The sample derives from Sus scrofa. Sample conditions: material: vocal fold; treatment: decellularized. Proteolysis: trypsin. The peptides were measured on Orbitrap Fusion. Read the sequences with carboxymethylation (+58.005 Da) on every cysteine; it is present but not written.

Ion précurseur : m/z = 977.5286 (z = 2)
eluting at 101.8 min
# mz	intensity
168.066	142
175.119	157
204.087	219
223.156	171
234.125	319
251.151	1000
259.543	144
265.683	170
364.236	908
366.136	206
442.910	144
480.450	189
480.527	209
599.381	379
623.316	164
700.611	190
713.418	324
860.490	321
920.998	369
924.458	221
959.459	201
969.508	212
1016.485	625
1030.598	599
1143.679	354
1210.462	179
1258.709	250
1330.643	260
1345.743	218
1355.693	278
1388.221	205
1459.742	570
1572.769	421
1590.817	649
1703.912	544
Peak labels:
| m/z | ion |
|---|---|
| 251.151 | b2 |
| 364.236 | b3 |
| 1590.817 | y14 |
| 1030.598 | y9 |
| 1703.912 | y15 |
| 599.381 | y5 |
| 920.998 | y16^2 |
| 1143.679 | y10 |
| 713.418 | y6 |
| 860.490 | y7 |
| 1355.693 | b12 |
| 1258.709 | y11 |
| 924.458 | b8 |
| 1345.743 | y12 |
| 223.156 | a2 |
Best candidate: IHLMNSDIGLFNPELLK
Certainty: confident
Modified residues: none
Formula: C89H144N22O25S
Mass error: +1.7 ppm
Intensity explained: 57%
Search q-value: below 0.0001
Protein: BPI fold containing family B member 1 (BPIFB1, A0A4X1T1S8)
Taxon: Sus scrofa
Precursor neutral mass: 1953.043 Da